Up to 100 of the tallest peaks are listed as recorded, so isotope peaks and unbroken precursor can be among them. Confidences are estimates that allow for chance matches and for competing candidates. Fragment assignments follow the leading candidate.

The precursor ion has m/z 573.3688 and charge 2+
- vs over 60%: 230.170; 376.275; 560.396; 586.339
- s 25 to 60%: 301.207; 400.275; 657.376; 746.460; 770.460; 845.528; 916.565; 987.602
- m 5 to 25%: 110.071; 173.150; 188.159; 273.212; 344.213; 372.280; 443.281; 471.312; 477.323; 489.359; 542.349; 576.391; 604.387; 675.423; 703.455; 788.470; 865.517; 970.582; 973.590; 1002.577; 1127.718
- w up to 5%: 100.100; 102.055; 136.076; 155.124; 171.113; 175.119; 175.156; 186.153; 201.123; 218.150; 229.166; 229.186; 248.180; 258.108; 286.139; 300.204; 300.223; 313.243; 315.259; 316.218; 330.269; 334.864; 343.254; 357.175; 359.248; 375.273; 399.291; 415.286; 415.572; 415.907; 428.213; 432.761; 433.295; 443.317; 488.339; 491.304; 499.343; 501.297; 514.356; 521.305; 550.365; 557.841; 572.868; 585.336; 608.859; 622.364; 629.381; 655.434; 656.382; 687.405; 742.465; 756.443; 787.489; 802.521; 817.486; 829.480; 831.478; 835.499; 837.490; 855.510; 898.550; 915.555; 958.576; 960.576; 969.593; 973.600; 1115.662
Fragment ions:
- y1 +K(tmt), 376.275
- y2 +L, 489.359
- y3 +A, 560.396
- y4 +D, 675.423
- y5 +A, 746.460
- y6 +V, 845.528
- b1 +(tmt)-A, 301.207
- b2 +V, 400.275
- b3 +A, 471.312
- b4 +D, 586.339
- b5 +A, 657.376
- b6 +L, 770.460
- y1-NH3, 359.248
- a1, 273.212
- a2, 372.280
- a3, 443.317
- a5, 629.381
- a6, 742.465
- internal VA, 171.113
- internal ADA, 258.108
- internal VAD, 286.139
- internal VADA, 357.175
- whole tag, 230.170
Candidate: (tmt)-AVADALK(tmt)
Confidence in the match: 0.99
Modifications: a TMT 6/10/11-plex tag on the N-terminus and a TMT 6/10/11-plex tag on K7
Formula: C46[13C]8H94N10[15N]2O14
Backbone bonds with an ion: 6 of 6
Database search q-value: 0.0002
Measured neutral mass: 1144.723 Da
Order taken from the database: none

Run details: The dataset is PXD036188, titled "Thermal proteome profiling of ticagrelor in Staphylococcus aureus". Sample: Staphylococcus aureus. Sample details: tmt mix: ticagrelor doses and temperatures (2D thermal proteome profiling). enzyme=trypsin. Acquisition instrument: Q Exactive.